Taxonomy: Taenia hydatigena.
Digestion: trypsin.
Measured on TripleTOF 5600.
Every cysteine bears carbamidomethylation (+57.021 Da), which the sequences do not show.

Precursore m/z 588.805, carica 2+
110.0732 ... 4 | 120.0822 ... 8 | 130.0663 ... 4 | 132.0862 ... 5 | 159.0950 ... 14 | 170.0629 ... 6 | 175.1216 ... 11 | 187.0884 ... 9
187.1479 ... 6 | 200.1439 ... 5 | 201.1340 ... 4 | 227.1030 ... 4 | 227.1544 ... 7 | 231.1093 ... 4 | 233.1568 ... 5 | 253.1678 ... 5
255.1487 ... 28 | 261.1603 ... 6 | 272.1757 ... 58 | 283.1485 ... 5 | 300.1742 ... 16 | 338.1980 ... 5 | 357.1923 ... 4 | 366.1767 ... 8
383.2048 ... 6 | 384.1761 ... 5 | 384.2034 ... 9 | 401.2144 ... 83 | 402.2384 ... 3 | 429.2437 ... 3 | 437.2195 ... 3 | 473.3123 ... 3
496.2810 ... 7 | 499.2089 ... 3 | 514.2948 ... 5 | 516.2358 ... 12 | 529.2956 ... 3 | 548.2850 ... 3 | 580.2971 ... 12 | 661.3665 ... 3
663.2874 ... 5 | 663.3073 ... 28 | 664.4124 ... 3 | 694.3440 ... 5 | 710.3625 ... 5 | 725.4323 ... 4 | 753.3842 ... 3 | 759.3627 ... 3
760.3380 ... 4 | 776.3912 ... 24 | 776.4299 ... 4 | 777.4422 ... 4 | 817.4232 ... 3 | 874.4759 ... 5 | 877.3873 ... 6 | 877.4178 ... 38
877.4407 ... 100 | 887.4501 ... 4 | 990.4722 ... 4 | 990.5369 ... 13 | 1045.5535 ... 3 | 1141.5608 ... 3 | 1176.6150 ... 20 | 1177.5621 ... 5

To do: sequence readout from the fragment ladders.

The precursor at m/z 588.805 with charge 2+ has a neutral mass of 1175.595 Da.

y series (read from the C-terminus; start 19.018, water plus a proton):
y1 175.1216: +156.1038 = R
y(n) 516.2358: +341.1142 = an unread stretch
y(n) 663.3073: +147.0715 = F
y(n) 877.4407: +214.1334 = perhaps L/I + T (order unknown)
y(n) 990.5369: +113.0962 = L/I
Intact peptide (MH+) less the final y ion: 186.07 = W

b series | from N-terminus | start H+ (1.007):
b2 300.1742: +299.1669 = perhaps L/I + W (order unknown)
b3 401.2144: +101.0402 = T
b4 514.2948: +113.0804 = L/I
b5 661.3665: +147.0717 = F
b6 776.3912: +115.0247 = D
What is left from the last b ion to MH+ less water: 382.20 = an unread stretch

From b 776.3912, y 175.1216 and the neutral mass: 226.10 = perhaps E + P (order unknown)

Combined: WLTLFD[226.10]R. These steps give only the mass of each gap. I and L are not distinguished.

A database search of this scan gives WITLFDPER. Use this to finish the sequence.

226.10 Da is PE, whose residues add up to 226.095.
The whole peptide comes to 1175.598 Da, against 1175.595 measured.

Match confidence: 99%
Marked peaks: 120.0822 [immonium F] | 175.1216 [y1] | 227.1030 [internal PE] | 261.1603 [internal LF] | 272.1757 [a2] | 300.1742 [b2] | 383.2048 [b3-H2O] | 401.2144 [b3] | 496.2810 [b4-H2O] | 499.2089 [y4-NH3] | 514.2948 [b4] | 516.2358 [y4] | 580.2971 [precursor-NH3^2] | 661.3665 [b5] | 663.3073 [y5] | 759.3627 [y6-NH3] | 776.3912 [b6] | 877.4407 [y7] | 990.5369 [y8]